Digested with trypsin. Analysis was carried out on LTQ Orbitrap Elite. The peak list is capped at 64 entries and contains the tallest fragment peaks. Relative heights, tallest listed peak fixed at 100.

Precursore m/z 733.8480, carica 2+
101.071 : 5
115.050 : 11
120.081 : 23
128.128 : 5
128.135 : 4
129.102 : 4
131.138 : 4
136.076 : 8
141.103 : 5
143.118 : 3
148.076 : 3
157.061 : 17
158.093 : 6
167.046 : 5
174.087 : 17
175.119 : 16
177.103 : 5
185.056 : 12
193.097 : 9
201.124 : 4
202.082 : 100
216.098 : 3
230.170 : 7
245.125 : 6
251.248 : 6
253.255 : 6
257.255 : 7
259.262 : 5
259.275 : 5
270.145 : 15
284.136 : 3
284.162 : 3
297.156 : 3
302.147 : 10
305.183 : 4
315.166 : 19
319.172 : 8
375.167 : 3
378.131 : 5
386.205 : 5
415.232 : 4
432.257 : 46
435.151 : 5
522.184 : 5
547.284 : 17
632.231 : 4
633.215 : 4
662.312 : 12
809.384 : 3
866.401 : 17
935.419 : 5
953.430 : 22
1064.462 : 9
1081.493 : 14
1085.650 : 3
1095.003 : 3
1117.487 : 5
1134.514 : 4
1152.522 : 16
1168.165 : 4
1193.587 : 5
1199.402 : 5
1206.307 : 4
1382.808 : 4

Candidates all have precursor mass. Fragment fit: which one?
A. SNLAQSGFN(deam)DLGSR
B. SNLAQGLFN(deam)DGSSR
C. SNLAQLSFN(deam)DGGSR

Pick A, SNLAQSGFN(deam)DLGSR.

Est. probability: 99%
Fragment matches: 202.082 -> b2, 432.257 -> y4, 120.081 -> imm F, 953.430 -> y9, 315.166 -> b3, 547.284 -> y5, 866.401 -> y8, 174.087 -> a2, 1152.522 -> y11, 175.119 -> y1, 1081.493 -> y10, 185.056 -> b2-NH3, 662.312 -> y6, 302.147 -> y3-NH3, 1064.462 -> y10-NH3, 319.172 -> y3, 158.093 -> y1-NH3, 245.125 -> y2-NH3, 435.151 -> internal GFN(deam)D, 935.419 -> y9-H2O, 378.131 -> internal FN(deam)D, 101.071 -> imm Q, 386.205 -> b4, 415.232 -> y4-NH3, 1134.514 -> y11-H2O, 809.384 -> y7, 297.156 -> b3-H2O, 216.098 -> internal QS